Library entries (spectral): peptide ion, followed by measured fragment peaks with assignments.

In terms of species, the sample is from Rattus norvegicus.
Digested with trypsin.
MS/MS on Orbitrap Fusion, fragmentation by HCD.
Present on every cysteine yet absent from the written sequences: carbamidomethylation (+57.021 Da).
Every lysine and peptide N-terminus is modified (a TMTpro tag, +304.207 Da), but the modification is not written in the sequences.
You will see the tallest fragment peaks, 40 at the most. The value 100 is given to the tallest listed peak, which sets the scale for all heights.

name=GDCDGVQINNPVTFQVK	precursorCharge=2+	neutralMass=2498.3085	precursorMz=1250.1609
m/e | int | Ion
--- | --- | ---
451.320 | 100 | y1
173.501 | 52 | 
752.319 | 51 | b4
305.214 | 47 | intact tag
1036.468 | 43 | b7
230.170 | 35 | 
550.388 | 33 | y2
477.263 | 30 | b2
908.407 | 28 | b6
926.562 | 26 | y5
678.447 | 26 | y3
138.055 | 25 | 
825.513 | 21 | y4
1123.686 | 20 | y7 isotope
1377.633 | 20 | b10
880.414 | 19 | a6
233.180 | 17 | 
809.339 | 17 | b5
1122.682 | 16 | y7
501.181 | 15 | 
388.287 | 14 | 
204.087 | 12 | 
632.307 | 12 | 
173.497 | 12 | 
573.304 | 11 | internal PVTFQ
362.235 | 10 | b1
572.217 | 10 | 
661.421 | 9 | y3-NH3
677.846 | 9 | 
1095.618 | 9 | 
300.033 | 8 | 
292.658 | 8 | 
418.299 | 8 | 
1015.218 | 8 | 
423.455 | 8 | 
876.972 | 8 | 
1237.917 | 8 | 
1415.604 | 8 | 
638.507 | 8 | 
334.032 | 8 | 
Estimated probability: 0.99

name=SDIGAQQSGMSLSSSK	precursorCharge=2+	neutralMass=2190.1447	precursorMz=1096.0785
m/e | int | Ion
--- | --- | ---
507.273 | 100 | b2
712.416 | 44 | y4
748.416 | 33 | b5
230.170 | 32 | 
620.357 | 30 | b3
451.320 | 30 | y1
538.352 | 30 | y2
625.383 | 28 | y3
677.379 | 28 | b4
305.214 | 25 | intact tag
876.474 | 25 | b6
1004.532 | 21 | b7
173.501 | 21 | 
912.531 | 20 | y6
392.246 | 20 | b1
1187.626 | 19 | y9
1100.593 | 17 | y8
233.180 | 15 | 
1087.569 | 12 | prec-NH3++
1571.800 | 12 | y13
825.500 | 10 | y5
592.362 | 9 | a3
388.288 | 9 | 
1148.584 | 9 | b9
1091.563 | 8 | b8
720.421 | 8 | a5
1087.071 | 8 | prec-H2O++
1366.660 | 8 | b11
1279.629 | 7 | b10
848.478 | 7 | a6
1315.683 | 6 | y10
1043.571 | 6 | y7
364.252 | 6 | a1
765.442 | 6 | 
232.177 | 5 | 
1443.739 | 5 | y11
506.270 | 5 | 
1461.728 | 5 | b12-H2O
1566.766 | 4 | b13
893.502 | 4 | 
Estimated probability: 0.99

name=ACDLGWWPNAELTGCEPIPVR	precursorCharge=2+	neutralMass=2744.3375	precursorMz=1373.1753
m/e | int | Ion
--- | --- | ---
651.309 | 100 | b3
821.414 | 62 | b5
173.502 | 50 | 
376.251 | 48 | b1
581.377 | 45 | y5
1553.780 | 42 | y14 isotope
1007.494 | 31 | b6
1552.776 | 28 | y14
451.320 | 26 | 
305.215 | 25 | intact tag
764.392 | 24 | b4
354.214 | 24 | y3-NH3
230.170 | 23 | 
348.257 | 23 | a1
371.240 | 22 | y3
979.497 | 21 | a6
175.119 | 21 | y1
173.092 | 18 | 
836.483 | 17 | 
369.213 | 16 | 
983.549 | 13 | 
736.397 | 13 | a4
590.347 | 12 | 
197.129 | 12 | internal PV
689.415 | 12 | 
169.134 | 12 | internal PV-CO
418.299 | 11 | 
233.181 | 11 | 
1739.855 | 10 | 
1193.574 | 10 | b7
536.282 | 10 | b2
304.231 | 10 | 
1028.522 | 9 | y9
548.373 | 9 | 
404.283 | 9 | 
159.092 | 9 | imm(W)
1141.601 | 9 | y10
955.551 | 9 | 
1982.959 | 9 | 
752.319 | 8 | 
Estimated probability: 0.99

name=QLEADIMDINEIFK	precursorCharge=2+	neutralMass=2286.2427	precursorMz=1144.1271
m/e | int | Ion
--- | --- | ---
433.273 | 100 | b1
451.320 | 90 | y1
173.499 | 86 | 
861.463 | 83 | b5
598.388 | 83 | y2
305.214 | 55 | intact tag
230.170 | 50 | 
675.399 | 46 | b3
1221.617 | 36 | b8 isotope
546.357 | 36 | b2
974.547 | 32 | b6
1220.615 | 30 | b8
405.278 | 23 | a1
711.472 | 22 | y3
965.497 | 21 | 
233.180 | 17 | 
746.436 | 16 | b4
357.177 | 16 | internal INE
954.555 | 15 | y5
175.119 | 15 | 
388.288 | 12 | 
1068.643 | 11 | 
1105.588 | 11 | b7
1334.702 | 11 | 
518.361 | 11 | a2
120.081 | 11 | imm(F)
647.404 | 11 | a3
840.515 | 11 | y4
173.503 | 10 | 
418.298 | 10 | 
201.123 | 10 | 
232.177 | 10 | 
244.093 | 9 | internal NE
472.204 | 9 | internal DINE
248.194 | 8 | 
946.550 | 8 | a6
978.522 | 8 | 
179.170 | 8 | 
390.304 | 7 | 
322.241 | 7 | 
Estimated probability: 0.99

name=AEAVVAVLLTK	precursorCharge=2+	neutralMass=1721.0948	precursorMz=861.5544
m/e | int | Ion
--- | --- | ---
675.399 | 100 | b4
576.331 | 83 | b3
774.467 | 68 | b5
845.505 | 67 | b6
451.320 | 66 | y1
945.576 | 57 | 
552.368 | 57 | y2
505.294 | 52 | b2
944.573 | 46 | b7
376.252 | 44 | b1
778.536 | 44 | y4
230.170 | 44 | 
665.451 | 36 | y3
305.214 | 35 | intact tag
173.502 | 30 | 
1058.660 | 29 | 
949.645 | 29 | 
348.257 | 22 | a1
1562.969 | 22 | 
233.180 | 21 | 
948.640 | 18 | y6
1048.710 | 17 | 
877.604 | 17 | y5
1057.656 | 16 | b8
388.288 | 15 | 
1567.985 | 15 | 
647.405 | 14 | a4
1565.981 | 12 | 
1171.743 | 10 | 
1561.967 | 10 | 
548.335 | 9 | a3
387.738 | 9 | 
477.299 | 8 | a2
747.476 | 8 | 
1047.709 | 8 | y7
1147.781 | 8 | 
232.177 | 7 | 
423.758 | 7 | 
120.081 | 6 | 
723.402 | 6 | 
Estimated probability: 0.99